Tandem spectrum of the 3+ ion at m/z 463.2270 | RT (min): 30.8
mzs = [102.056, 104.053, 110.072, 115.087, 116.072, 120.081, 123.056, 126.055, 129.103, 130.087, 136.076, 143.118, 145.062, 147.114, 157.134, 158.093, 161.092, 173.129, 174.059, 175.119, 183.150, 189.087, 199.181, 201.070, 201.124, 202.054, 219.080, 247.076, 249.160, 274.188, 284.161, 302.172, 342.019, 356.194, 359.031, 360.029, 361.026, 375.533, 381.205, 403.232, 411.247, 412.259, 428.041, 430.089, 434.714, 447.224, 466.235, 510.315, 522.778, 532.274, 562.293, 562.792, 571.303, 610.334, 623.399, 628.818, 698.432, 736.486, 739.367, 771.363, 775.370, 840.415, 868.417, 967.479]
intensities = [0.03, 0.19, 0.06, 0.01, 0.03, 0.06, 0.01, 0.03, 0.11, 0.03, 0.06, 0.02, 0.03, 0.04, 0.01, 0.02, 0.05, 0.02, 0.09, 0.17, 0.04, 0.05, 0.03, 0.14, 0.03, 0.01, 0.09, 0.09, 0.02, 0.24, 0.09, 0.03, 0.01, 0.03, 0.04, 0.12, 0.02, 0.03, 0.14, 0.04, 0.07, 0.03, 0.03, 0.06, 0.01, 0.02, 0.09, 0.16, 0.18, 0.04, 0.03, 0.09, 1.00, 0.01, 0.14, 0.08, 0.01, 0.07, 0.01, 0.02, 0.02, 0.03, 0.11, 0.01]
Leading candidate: MDPLRNEEEVR
ID confidence: confident
Not ruled out: -
Modifications: none; Molecular formula: C56H94N18O21S; Monoisotopic mass: 1386.6562 Da; Precursor error: +2.2 ppm; Matched intensity: 53%; Backbone bonds with an ion: 8 of 10; Protein: Polycomb group RING finger protein 1 (PCGF1, Q9BSM1); Location: 25-35; Stretches of unproven order: R5-E7
What each peak is: Imm-E at 102.056, Imm-M at 104.053, y1-NH3 at 158.093, y1 at 175.119, a2 at 219.080, b2 at 247.076, y2 at 274.188, y9 3+ at 381.205, y3 at 403.232, y7 2+ at 466.235, y8 2+ at 522.778, y4 at 532.274, y9-H2O 2+ at 562.293, y9-NH3 2+ at 562.792, y9 2+ at 571.303, internal PLRNE at 610.334, y10 2+ at 628.818

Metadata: Taxon: Homo sapiens. The study examines how the deubiquitinase USP7 and TRIM27 contribute to the non-canonical PRC1.1 Polycomb complex in leukemia cells. GFP-tagged Polycomb subunits or USP7 were pulled down from K562 nuclear extracts, and interactors were quantified label-free. Pull-downs compared USP7 inhibitor (P22077) treatment with DMSO vehicle. Sample details: strain: K562; genotype: expressing GFP-RING1B; treatment: vehicle (DMSO); extract: GFP-Trap pull-down. Cleaved with trypsin. Note that the data were acquired on Q Exactive with HCD fragmentation.